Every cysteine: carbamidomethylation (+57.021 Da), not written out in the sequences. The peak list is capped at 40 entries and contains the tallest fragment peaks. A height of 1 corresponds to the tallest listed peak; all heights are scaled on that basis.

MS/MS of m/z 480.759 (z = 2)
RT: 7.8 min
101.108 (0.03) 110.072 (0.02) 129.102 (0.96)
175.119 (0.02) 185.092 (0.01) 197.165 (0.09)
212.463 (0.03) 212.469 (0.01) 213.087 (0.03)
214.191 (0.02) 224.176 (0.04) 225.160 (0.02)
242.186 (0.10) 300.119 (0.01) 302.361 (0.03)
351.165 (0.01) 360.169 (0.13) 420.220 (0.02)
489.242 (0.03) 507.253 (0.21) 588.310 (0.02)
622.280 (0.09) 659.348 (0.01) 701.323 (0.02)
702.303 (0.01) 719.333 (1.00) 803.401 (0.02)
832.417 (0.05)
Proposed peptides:
1. KIPDSSASR (low, 50%)
2. KLPDSSASR (low, 50%)
Peak assignments for the first candidate:
| m/z | ion |
|---|---|
| 175.12 | y1 |
| 420.22 | y4 |
| 507.25 | y5 |
| 622.28 | y6 |
| 719.33 | y7 |
| 360.17 | y7^2+ |
| 832.42 | y8 |
| 242.19 | b2 |
| 489.24 | y5-18 |
| 701.32 | y7-18 |
| 702.30 | y7-17 |
| 351.17 | y7-18^2+ |
| 224.18 | b2-18 |
| 225.16 | b2-17 |
| 101.11 | a1 |
| 214.19 | a2 |
| 185.09 | int(PD-28) |
| 213.09 | int(PD) |
| 300.12 | int(PDS) |

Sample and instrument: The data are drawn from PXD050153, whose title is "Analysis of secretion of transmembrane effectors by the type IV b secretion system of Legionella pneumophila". The sample analysed here came from Legionella pneumophila. Protease used: trypsin. Fragment spectra were generated by HCD and measured on Q Exactive.